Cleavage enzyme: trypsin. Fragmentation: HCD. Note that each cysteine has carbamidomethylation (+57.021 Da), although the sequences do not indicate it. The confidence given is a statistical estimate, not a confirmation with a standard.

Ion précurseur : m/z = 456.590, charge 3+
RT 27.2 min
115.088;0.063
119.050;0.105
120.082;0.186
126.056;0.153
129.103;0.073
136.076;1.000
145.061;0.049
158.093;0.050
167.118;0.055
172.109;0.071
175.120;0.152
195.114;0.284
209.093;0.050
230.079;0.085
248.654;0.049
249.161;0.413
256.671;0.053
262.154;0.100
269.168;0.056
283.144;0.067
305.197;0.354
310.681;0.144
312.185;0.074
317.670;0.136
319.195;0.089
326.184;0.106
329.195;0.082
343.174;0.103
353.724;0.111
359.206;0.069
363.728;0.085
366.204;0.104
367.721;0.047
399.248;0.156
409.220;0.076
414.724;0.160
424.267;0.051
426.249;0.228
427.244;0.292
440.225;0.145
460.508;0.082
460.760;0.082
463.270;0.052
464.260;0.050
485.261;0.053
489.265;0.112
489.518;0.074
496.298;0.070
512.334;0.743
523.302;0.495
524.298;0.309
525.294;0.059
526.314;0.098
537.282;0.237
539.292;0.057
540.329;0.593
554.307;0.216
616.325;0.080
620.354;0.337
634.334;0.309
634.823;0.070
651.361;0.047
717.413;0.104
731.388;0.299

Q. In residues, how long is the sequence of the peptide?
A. 14 amino acid residues.

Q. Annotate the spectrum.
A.
175.12  y1+ +R
329.20  y3+ +PG
426.25  y4+ +P
523.30  y5+ +P
262.15  y5++
620.35  y6+ +P
310.68  y6++
717.41  y7+ +P
359.21  y7++
554.31  b6+
651.36  b7+ +P
326.18  b7++
158.09  y1-NH3+
409.22  y4-NH3+
537.28  b6-NH3+
634.33  b7-NH3+
317.67  b7-NH3++
731.39  b8-NH3+
414.72  b9-NH3++
526.31  a6+

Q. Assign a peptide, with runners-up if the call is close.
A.
1. (+42.01)-GRGGAIPPPPPPGR (almost certain)

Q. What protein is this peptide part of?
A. KH domain-containing, RNA-binding, signal transduction-associated protein 2 (KHDRBS2, Q5VWX1), residues 205 to 218.

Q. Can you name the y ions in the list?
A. y1, y3, y4, y5, y6 and y7.